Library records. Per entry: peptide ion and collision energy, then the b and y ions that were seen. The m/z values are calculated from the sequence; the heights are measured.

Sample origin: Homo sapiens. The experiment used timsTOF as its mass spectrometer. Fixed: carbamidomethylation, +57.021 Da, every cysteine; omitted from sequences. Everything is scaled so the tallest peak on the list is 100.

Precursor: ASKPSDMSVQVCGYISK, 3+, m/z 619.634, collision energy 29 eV
234.14 : 38 (y2)
287.17 : 38 (b3)
347.23 : 22 (y3)
402.68 : 60 (b8++)
413.71 : 53 (y7++)
477.74 : 42 (y8++)
510.29 : 22 (y4)
516.24 : 55 (b10++)
527.27 : 58 (y9++)
565.78 : 46 (b11++)
567.31 : 31 (y5)
586.28 : 59 (b6)
645.79 : 39 (b12++)
717.32 : 24 (b7)
727.34 : 81 (y6)
737.34 : 25 (y13++)
785.87 : 40 (y14++)
804.36 : 69 (b8)
826.41 : 62 (y7)
893.43 : 30 (y16++)
903.42 : 100 (b9)
954.47 : 38 (y8)
1031.48 : 16 (b10)
1053.54 : 43 (y9)
1130.55 : 22 (b11)
1140.57 : 30 (y10)

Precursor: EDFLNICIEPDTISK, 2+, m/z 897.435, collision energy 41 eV
234.14 : 36 (y2)
245.08 : 63 (b2)
347.23 : 25 (y3)
392.15 : 33 (b3)
448.28 : 33 (y4)
505.23 : 76 (b4)
619.27 : 71 (b5)
660.36 : 100 (y6)
732.36 : 48 (b6)
789.40 : 37 (y7)
892.39 : 19 (b7)
902.48 : 23 (y8)
1005.47 : 29 (b8)
1062.51 : 89 (y9)
1134.51 : 16 (b9)
1175.60 : 18 (y10)
1289.64 : 26 (y11)
1346.59 : 13 (b11)
1447.64 : 35 (b12)

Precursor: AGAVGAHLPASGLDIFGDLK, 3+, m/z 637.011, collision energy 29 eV
260.20 : 42 (y2)
346.70 : 98 (y6++)
432.25 : 55 (y4)
466.75 : 66 (b11++)
495.26 : 51 (b12++)
532.78 : 69 (y10++)
551.80 : 71 (b13++)
564.29 : 87 (b7)
579.31 : 48 (y5)
609.32 : 63 (b14++)
616.83 : 46 (y12++)
677.37 : 100 (b8)
692.40 : 67 (y6)
741.90 : 52 (y14++)
777.42 : 45 (y15++)
805.93 : 78 (y16++)
807.42 : 69 (y7)
845.46 : 52 (b10)
855.46 : 60 (y17++)
919.49 : 69 (y19++)
920.51 : 71 (y8)
977.53 : 29 (y9)
989.52 : 45 (b12)
1064.56 : 66 (y10)
1102.60 : 31 (b13)
1135.60 : 31 (y11)
1217.63 : 18 (b14)
1232.65 : 36 (y12)

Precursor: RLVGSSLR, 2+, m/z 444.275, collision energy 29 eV
369.26 : 11 (b3)
375.24 : 27 (y3)
426.28 : 45 (b4)
462.27 : 45 (y4)
513.31 : 17 (b5)
519.29 : 32 (y5)
600.35 : 100 (b6)
618.36 : 42 (y6)
713.43 : 47 (b7)
731.44 : 97 (y7)

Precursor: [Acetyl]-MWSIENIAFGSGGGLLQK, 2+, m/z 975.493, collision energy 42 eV
275.17 : 38 (y2)
360.14 : 100 (b2)
388.26 : 64 (y3)
447.17 : 33 (b3)
501.34 : 26 (y4)
560.25 : 65 (b4)
615.38 : 28 (y6)
672.40 : 32 (y7)
689.30 : 64 (b5)
759.44 : 43 (y8)
803.34 : 24 (b6)
816.46 : 51 (y9)
916.42 : 94 (b7)
963.53 : 55 (y10)
987.46 : 51 (b8)
1034.56 : 81 (y11)
1134.53 : 22 (b9)
1147.65 : 34 (y12)
1261.69 : 39 (y13)
1390.73 : 44 (y14)
1675.81 : 28 (b16)

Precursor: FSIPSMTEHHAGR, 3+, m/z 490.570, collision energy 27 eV
232.14 : 13 (y2)
235.11 : 26 (b2)
303.18 : 14 (y3)
404.20 : 14 (y7++)
440.24 : 16 (y4)
469.72 : 40 (y8++)
513.23 : 22 (y9++)
561.76 : 100 (y10++)
577.30 : 39 (y5)
618.30 : 12 (y11++)
661.82 : 19 (y12++)
663.32 : 13 (b6)
706.34 : 13 (y6)
807.39 : 14 (y7)
938.43 : 8 (y8)
1025.46 : 23 (y9)
1122.51 : 6 (y10)

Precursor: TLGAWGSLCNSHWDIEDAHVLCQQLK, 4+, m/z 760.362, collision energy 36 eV
215.14 : 19 (b2)
272.16 : 50 (b3)
343.20 : 100 (b4)
388.26 : 68 (y3)
395.22 : 25 (y6++)
513.28 : 63 (y8++)
516.31 : 56 (y4)
529.28 : 38 (b5)
548.80 : 68 (y9++)
586.30 : 29 (b6)
606.31 : 41 (y10++)
670.84 : 34 (y11++)
673.33 : 67 (b7)
676.34 : 39 (y5)
727.38 : 23 (y12++)
735.83 : 42 (b13++)
784.89 : 47 (y13++)
789.43 : 83 (y6)
877.93 : 46 (y14++)
888.50 : 35 (y7)
946.45 : 28 (b9)
946.46 : 25 (y15++)
989.98 : 60 (y16++)
1025.56 : 38 (y8)
1047.00 : 57 (y17++)
1075.97 : 38 (b19++)
1125.51 : 24 (b20++)
1127.01 : 23 (y18++)
1183.55 : 46 (y19++)
1227.07 : 64 (y20++)
1255.58 : 64 (y21++)
1340.66 : 31 (y11)

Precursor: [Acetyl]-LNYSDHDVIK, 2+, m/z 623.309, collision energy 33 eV
260.20 : 81 (y2)
270.14 : 68 (b2)
433.21 : 97 (b3)
474.29 : 74 (y4)
611.35 : 54 (y5)
635.27 : 63 (b5)
726.38 : 100 (y6)
772.33 : 84 (b6)
813.41 : 88 (y7)
887.35 : 40 (b7)
976.47 : 64 (y8)
986.42 : 57 (b8)
1090.52 : 70 (y9)

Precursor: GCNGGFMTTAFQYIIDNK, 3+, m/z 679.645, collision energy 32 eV
261.16 : 43 (y2)
376.18 : 82 (y3)
383.21 : 91 (y6++)
489.27 : 64 (y4)
602.35 : 57 (y5)
765.41 : 89 (y6)
824.91 : 100 (y14++)
825.30 : 61 (b8)
893.47 : 18 (y7)
926.35 : 68 (b9)
1040.54 : 18 (y8)
1111.58 : 39 (y9)
1144.46 : 24 (b11)
1212.63 : 18 (y10)
1272.51 : 32 (b12)
1313.67 : 45 (y11)
1548.66 : 25 (b14)

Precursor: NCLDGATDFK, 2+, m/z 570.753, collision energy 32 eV
275.08 : 63 (b2)
294.18 : 17 (y2)
388.16 : 42 (b3)
409.21 : 31 (y3)
503.19 : 25 (b4)
510.26 : 18 (y4)
560.21 : 12 (b5)
581.29 : 25 (y5)
631.25 : 17 (b6)
638.31 : 34 (y6)
753.34 : 100 (y7)
866.43 : 57 (y8)
994.39 : 31 (b9)
1026.46 : 36 (y9)

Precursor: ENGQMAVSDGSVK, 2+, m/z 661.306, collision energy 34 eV
244.09 : 30 (b2)
246.18 : 25 (y2)
333.21 : 42 (y3)
390.23 : 23 (y4)
429.17 : 16 (b4)
505.26 : 26 (y5)
560.21 : 31 (b5)
592.29 : 77 (y6)
631.25 : 18 (b6)
691.36 : 75 (y7)
730.32 : 21 (b7)
762.40 : 100 (y8)
893.44 : 47 (y9)
989.40 : 13 (b10)
1021.50 : 32 (y10)
1076.43 : 17 (b11)
1078.52 : 23 (y11)

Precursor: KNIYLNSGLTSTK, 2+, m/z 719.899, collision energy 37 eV
335.19 : 43 (y3)
356.23 : 57 (b3)
436.24 : 43 (y4)
519.29 : 58 (b4)
606.35 : 78 (y6)
632.38 : 100 (b5)
693.38 : 48 (y7)
807.42 : 46 (y8)
920.50 : 88 (y9)
1003.56 : 46 (b9)
1083.57 : 50 (y10)
1104.60 : 37 (b10)
1196.65 : 66 (y11)
1310.70 : 33 (y12)

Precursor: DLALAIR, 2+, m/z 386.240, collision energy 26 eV
229.12 : 10 (b2)
288.20 : 14 (y2)
300.16 : 5 (b3)
359.24 : 19 (y3)
472.32 : 54 (y4)
543.36 : 100 (y5)
656.45 : 21 (y6)